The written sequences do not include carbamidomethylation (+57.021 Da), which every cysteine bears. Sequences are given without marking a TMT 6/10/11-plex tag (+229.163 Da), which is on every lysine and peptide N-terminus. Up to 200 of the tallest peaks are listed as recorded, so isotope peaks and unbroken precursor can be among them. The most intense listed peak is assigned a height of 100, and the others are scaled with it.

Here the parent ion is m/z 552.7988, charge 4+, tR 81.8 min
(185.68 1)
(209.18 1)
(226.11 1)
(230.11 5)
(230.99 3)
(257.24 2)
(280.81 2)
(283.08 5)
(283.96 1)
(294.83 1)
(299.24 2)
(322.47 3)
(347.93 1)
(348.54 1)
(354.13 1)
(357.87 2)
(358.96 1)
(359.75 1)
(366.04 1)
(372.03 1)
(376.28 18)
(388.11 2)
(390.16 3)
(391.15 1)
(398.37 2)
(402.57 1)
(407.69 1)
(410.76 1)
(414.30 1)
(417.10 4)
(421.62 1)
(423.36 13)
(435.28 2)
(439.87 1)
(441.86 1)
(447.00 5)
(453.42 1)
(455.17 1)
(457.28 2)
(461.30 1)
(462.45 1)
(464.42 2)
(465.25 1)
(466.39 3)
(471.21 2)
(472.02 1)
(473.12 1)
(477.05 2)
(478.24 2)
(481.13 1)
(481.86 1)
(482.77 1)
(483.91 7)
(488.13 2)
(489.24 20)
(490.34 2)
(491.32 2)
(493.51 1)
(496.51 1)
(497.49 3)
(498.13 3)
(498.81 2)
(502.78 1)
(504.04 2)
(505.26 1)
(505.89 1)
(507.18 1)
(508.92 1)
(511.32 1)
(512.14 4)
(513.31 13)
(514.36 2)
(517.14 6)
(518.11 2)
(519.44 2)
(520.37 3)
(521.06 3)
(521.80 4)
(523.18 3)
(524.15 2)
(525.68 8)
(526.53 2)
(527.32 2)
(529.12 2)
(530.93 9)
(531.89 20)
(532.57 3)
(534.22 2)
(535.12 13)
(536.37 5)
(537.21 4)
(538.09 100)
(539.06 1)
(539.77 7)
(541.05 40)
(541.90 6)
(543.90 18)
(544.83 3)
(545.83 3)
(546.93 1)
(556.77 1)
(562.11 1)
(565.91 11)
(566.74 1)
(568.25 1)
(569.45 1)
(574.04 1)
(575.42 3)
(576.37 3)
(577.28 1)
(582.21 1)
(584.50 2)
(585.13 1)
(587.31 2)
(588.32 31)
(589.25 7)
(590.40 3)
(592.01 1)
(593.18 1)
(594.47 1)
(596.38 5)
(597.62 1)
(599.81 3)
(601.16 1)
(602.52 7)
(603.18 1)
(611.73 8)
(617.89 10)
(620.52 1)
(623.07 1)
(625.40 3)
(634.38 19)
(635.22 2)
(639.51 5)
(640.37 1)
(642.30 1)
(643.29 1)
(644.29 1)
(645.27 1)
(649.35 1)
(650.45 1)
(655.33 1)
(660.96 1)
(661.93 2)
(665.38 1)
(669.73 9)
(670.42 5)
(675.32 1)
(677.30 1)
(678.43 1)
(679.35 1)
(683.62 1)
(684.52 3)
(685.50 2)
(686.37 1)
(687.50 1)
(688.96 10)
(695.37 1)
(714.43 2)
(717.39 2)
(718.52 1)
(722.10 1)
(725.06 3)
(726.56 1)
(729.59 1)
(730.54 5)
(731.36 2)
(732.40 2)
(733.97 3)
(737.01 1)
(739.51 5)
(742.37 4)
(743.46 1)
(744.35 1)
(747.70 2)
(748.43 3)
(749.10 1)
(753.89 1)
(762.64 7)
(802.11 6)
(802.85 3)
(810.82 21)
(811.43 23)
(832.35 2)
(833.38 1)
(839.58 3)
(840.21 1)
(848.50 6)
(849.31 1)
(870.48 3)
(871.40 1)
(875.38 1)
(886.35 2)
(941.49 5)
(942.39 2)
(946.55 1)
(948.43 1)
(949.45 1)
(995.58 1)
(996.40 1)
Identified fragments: 376.28 [y1]; 513.31 [y2]; 832.35 [y4]; 565.91 [y7^2]; 634.38 [y8^2]; 423.36 [y8^3]; 669.73 [y9^2]; 810.82 [y12^2]; 541.05 [y12^3]; 390.16 [b1]; 489.24 [b2]; 588.32 [b3]; 742.37 [b5]; 870.48 [b6]; 941.49 [b7]; 688.96 [b11^2]; 535.12 [y12-H2O^3]; 391.15 [b1 iso1]; 490.34 [b2 iso1]; 514.36 [y2 iso1]; 589.25 [b3 iso1]; 743.46 [b5 iso1]; 833.38 [y4 iso1]; 871.40 [b6 iso1]; 942.39 [b7 iso1]
ID: CVVPGQAHAQVTW(diox)HK
Conf.: 0.90
Runners-up: n/a
Mods: dioxidation on W13 | Calculated mass: 2207.1675 Da | Explained intensity: 32% | Backbone bonds with an ion: 10 of 14 | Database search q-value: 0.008 | Protein match: Basement membrane-specific heparan sulfate proteoglycan core protein (Hspg2, Q05793) | Observed mass: 2207.166 Da | Stretches of unproven order: P4-G5, A9-V11, T12-W13

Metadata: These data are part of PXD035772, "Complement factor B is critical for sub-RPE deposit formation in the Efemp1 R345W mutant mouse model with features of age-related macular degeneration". Origin (species): Mus musculus. The digesting enzyme was trypsin. Spectra from Orbitrap Fusion Lumos, fragmentation method CID. MS2 resolution: low (0.5 m/z tolerance).